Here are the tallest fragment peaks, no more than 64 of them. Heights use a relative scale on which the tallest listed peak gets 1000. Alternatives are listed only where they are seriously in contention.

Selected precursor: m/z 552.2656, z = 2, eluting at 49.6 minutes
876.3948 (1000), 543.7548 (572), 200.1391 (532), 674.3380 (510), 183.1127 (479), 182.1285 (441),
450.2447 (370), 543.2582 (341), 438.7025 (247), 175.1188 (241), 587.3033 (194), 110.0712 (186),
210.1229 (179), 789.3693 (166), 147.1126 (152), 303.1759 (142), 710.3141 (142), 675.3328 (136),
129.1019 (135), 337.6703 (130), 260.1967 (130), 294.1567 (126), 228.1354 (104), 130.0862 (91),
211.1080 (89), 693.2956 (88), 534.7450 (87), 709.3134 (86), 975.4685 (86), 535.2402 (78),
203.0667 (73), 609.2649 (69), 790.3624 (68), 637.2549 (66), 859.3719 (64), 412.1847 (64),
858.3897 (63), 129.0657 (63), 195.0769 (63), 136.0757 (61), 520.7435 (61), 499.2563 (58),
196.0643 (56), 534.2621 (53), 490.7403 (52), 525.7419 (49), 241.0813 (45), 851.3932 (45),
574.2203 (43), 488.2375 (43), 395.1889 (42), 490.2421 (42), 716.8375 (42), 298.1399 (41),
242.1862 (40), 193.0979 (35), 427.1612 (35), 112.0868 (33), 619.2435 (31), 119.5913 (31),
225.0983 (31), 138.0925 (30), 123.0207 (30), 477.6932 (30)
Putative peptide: QVSDSHFQR
Posterior probability: 0.99
Mods: none; Formula: C46H70N16O16; Theoretical neutral mass: 1102.5156 Da; Precursor error: +1.0 ppm; Protein match: Nuclear receptor corepressor 1 (Ncor1, Q60974); Residues: 113-121; Observed mass: 1102.517 Da; Termini: one end was not made by the enzyme
Peak identities: 110.0712 imm. H; 112.0868 imm. R-NH3; 175.1188 y(1); 200.1391 a(2); 203.0667 int. SD; 210.1229 b(2)-H2O; 211.1080 b(2)-NH3; 225.0983 int. SH; 228.1354 b(2); 294.1567 y(4)++; 298.1399 b(3)-NH3; 303.1759 y(2); 337.6703 y(5)++; 395.1889 y(6)++; 412.1847 b(4)-H2O; 427.1612 int. SDSH; 438.7025 y(7)++; 450.2447 y(3); 488.2375 y(8)++; 543.2582 p-H2O++; 543.7548 p-NH3++; 587.3033 y(4); 637.2549 b(6)-NH3; 674.3380 y(5); 789.3693 y(6); 858.3897 y(7)-H2O; 859.3719 y(7)-NH3; 876.3948 y(7); 975.4685 y(8)

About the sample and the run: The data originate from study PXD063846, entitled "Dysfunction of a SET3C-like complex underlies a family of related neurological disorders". The sample under study is from Mus musculus. Sample conditions: strain: Flp-In T-REx 293; material: cells; genotype: TBLR1 knockout; treatment: bait: wild-type TBLR1-mCherry. Enzyme used for proteolysis: trypsin. Fragmentation: HCD.